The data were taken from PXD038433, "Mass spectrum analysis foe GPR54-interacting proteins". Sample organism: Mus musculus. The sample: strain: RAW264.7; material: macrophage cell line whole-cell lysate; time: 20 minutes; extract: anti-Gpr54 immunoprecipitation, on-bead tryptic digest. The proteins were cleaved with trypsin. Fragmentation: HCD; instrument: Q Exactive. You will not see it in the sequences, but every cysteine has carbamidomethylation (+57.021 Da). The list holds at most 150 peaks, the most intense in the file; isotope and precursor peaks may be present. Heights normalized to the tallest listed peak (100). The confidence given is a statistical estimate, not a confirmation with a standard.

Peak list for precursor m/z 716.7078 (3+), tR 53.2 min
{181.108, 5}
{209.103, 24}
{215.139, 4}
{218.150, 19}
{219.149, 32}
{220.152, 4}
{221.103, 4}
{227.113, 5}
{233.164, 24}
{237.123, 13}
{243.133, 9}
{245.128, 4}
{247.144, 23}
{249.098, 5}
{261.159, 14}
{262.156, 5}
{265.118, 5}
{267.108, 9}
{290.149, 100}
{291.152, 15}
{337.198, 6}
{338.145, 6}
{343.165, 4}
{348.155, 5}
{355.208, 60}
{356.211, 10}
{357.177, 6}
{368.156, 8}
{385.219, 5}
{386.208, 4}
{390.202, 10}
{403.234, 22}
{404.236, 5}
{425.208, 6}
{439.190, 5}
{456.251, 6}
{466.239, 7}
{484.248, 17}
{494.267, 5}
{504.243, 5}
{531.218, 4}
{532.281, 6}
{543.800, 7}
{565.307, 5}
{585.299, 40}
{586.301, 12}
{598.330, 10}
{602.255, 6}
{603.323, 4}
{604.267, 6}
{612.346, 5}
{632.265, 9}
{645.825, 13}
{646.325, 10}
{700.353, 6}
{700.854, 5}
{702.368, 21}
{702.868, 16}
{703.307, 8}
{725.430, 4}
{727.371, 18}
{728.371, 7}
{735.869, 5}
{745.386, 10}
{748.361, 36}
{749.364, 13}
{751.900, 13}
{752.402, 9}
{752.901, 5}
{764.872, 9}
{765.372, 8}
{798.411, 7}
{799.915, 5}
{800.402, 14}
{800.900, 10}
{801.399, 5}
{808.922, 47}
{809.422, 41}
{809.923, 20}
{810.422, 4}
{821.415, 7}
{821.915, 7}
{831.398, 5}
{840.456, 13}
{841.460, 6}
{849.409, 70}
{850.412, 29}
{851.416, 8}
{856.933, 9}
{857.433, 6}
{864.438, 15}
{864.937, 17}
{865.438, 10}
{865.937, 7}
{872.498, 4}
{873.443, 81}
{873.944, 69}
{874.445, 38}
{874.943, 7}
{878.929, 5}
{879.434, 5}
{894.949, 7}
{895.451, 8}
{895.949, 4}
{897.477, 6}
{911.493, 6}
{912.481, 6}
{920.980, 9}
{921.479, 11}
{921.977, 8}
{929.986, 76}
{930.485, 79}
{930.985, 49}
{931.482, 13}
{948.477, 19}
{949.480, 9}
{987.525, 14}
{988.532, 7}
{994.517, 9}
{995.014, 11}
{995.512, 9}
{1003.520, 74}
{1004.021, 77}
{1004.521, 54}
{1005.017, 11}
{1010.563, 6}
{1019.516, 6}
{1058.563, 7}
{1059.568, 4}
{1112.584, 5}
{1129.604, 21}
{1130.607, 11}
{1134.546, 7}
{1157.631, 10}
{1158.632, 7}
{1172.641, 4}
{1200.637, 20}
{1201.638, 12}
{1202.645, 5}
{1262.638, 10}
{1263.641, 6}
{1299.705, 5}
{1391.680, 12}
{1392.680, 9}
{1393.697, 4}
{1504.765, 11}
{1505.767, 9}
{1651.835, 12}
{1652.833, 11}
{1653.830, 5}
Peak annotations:
218.150,y2
355.208,y3
484.248,y4
585.299,y5
748.361,y6
849.409,y7
425.208,y7++
948.477,y8
1019.516,y9
1134.546,y10
645.825,y11++
702.368,y12++
751.900,y13++
808.922,y14++
873.443,y15++
929.986,y16++
1003.520,y17++
290.149,b2
403.234,b3
532.281,b4
745.386,b6
1129.604,b9
565.307,b9++
1200.637,b10
1299.705,b11
337.198,y3-H2O
466.239,y4-H2O
831.398,y7-H2O
799.915,y14-H2O++
800.402,y14-NH3++
864.438,y15-H2O++
920.980,y16-H2O++
921.479,y16-NH3++
994.517,y17-H2O++
385.219,b3-H2O
727.371,b6-H2O
840.456,b7-H2O
262.156,a2
1172.641,a10
181.108,internal-HA-CO
209.103,internal-HA
215.139,internal-LE-CO
233.164,internal-FL-CO
237.123,internal-TY-CO
243.133,internal-LE
249.098,internal-EH-H2O
261.159,internal-FL
265.118,internal-TY
267.108,internal-EH
338.145,internal-EHA
357.177,internal-LEN
368.156,internal-TEH
390.202,internal-FLE
439.190,internal-TEHA
504.243,internal-FLEN
531.218,internal-YTEH
291.152,b2 iso1
356.211,y3 iso1
404.236,b3 iso1
586.301,y5 iso1
646.325,y11++ iso1
702.868,y12++ iso1
728.371,b6-H2O iso1
749.364,y6 iso1
752.402,y13++ iso1
752.901,y13++ iso2
800.900,y14-NH3++ iso1
801.399,y14-NH3++ iso2
809.422,y14++ iso1
809.923,y14++ iso2
810.422,y14++ iso3
841.460,b7-H2O iso1
850.412,y7 iso1
851.416,y7 iso2
864.937,y15-H2O++ iso1
865.438,y15-H2O++ iso2
865.937,y15-H2O++ iso3
873.944,y15++ iso1
874.445,y15++ iso2
874.943,y15++ iso3
921.977,y16-NH3++ iso1
930.485,y16++ iso1
930.985,y16++ iso2
931.482,y16++ iso3
949.480,y8 iso1
995.014,y17-H2O++ iso1
995.512,y17-H2O++ iso2
1004.021,y17++ iso1
1004.521,y17++ iso2
1005.017,y17++ iso3
1130.607,b9 iso1
1201.638,b10 iso1
1202.645,b10 iso2
Best candidate: (+43.01)-VFLENVIRDAVTYTEHAK 80%